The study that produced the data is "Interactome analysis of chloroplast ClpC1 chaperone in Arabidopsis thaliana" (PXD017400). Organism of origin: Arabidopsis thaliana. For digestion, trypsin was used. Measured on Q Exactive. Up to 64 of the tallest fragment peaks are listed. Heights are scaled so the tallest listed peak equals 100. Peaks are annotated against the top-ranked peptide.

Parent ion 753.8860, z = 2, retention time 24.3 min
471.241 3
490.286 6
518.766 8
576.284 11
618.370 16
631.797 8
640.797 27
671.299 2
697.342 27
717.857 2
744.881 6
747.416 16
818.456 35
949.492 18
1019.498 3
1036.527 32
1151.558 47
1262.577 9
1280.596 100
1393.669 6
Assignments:
471.241,b4
490.286,y4
518.766,y9(2+)
576.284,y10(2+)
618.370,y5
631.797,y11-H2O(2+)
640.797,y11(2+)
671.299,b6-H2O
697.342,y12(2+)
744.881,precursor-H2O(2+)
747.416,y6
818.456,y7
949.492,y8
1019.498,y9-NH3
1036.527,y9
1151.558,y10
1262.577,y11-H2O
1280.596,y11
1393.669,y12
First choice: LLEDSMAEKMLAR
Certainty: 0.99
PTMs: none; Error: -0.5 ppm; Intensity explained: 100%; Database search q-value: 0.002; Neutral mass: 1505.757 Da; Order taken from the database: M10-R13